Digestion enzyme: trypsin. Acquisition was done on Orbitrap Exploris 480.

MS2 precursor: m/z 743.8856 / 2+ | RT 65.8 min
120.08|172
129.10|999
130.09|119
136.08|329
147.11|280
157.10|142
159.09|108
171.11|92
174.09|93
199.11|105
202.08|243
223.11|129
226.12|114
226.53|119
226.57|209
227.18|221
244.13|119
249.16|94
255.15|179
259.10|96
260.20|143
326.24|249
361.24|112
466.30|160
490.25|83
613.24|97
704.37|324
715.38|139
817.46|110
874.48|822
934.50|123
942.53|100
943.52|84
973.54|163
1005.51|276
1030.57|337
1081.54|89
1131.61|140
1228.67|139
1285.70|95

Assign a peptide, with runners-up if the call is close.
{"NSGPTGVGIGNSWLK": 0.99}

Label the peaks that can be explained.
- 129.10: y1-H2O
- 130.09: y1-NH3
- 147.11: y1
- 157.10: int(GV)
- 159.09: Imm-W
- 171.11: int(GI)
- 174.09: a2
- 199.11: int(PT)
- 202.08: b2
- 259.10: b3
- 260.20: y2
- 704.37: y6
- 817.46: y7
- 874.48: y8
- 973.54: y9
- 1030.57: y10
- 1131.61: y11
- 1228.67: y12

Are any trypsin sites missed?
No.

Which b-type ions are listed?
b2 and b3.